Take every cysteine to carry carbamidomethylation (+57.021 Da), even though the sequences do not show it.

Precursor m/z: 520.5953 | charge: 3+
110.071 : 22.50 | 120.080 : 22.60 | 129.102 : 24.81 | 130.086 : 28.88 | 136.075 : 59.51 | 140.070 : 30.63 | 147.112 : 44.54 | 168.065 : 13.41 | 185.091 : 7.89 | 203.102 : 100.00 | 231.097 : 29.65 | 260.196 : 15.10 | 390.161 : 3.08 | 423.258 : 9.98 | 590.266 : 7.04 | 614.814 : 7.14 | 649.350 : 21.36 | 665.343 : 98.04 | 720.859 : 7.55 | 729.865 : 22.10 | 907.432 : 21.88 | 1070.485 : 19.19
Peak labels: 147.112 -> y1 +K, 260.196 -> y2 +I, 423.258 -> y3 +Y, 649.350 -> y5 +PE, 614.814 -> y9++, 665.343 -> y10++ +T, 729.865 -> y11++ +E, 231.097 -> b2 +TE, 129.102 -> y1-H2O, 130.086 -> y1-NH3, 720.859 -> y11-H2O++, 203.102 -> a2, 390.161 -> internal PEY, 120.080 -> imm(F), 136.075 -> imm(Y)
Likeliest peptide: TETFREFPEYIK, probability 99%
Precursor error: -1.7 ppm; Share of listed intensity explained: 80%; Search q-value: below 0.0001; Source protein: tRNA uridine(34) hydroxylase (trhO, Q88M17); Protein positions: 152-163; Organism: Pseudomonas putida; Neutral mass: 1558.764 Da

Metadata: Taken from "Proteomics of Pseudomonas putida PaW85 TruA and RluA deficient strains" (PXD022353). Organism of origin: Pseudomonas putida KT2440. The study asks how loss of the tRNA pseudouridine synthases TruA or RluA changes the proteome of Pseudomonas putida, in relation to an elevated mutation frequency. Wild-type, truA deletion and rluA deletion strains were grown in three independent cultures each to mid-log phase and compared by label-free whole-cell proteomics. Sample conditions: strain: PaW85 (KT2440 isogenic); material: whole cells; genotype: rluA deletion; medium: M9 glucose + casamino acids; time: mid-log phase. Cleavage enzyme: trypsin. The mass spectrometer was LTQ Orbitrap XL.